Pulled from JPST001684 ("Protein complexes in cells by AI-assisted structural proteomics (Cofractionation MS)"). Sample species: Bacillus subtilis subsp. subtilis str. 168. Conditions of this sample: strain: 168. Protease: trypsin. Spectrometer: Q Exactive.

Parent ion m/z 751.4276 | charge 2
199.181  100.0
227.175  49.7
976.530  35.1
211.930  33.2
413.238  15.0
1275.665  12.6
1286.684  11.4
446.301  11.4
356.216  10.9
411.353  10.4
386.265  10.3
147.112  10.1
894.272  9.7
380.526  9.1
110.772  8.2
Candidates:
#1 LLEGISSNLESVLK - high, 90%
Calculated mass: 1500.8399 Da | Share of listed intensity explained: 73% | Bonds covered: 6 of 13 | Protein's organism: Bacillus subtilis | Precursor neutral mass: 1500.841 Da | Residues whose order the peaks leave open: S6-E10, S11-L13
Ion assignments: 147.112 is y1; 199.181 is a2; 227.175 is b2; 356.216 is b3; 413.238 is b4; 446.301 is y4; 976.530 is y9; 1275.665 is y12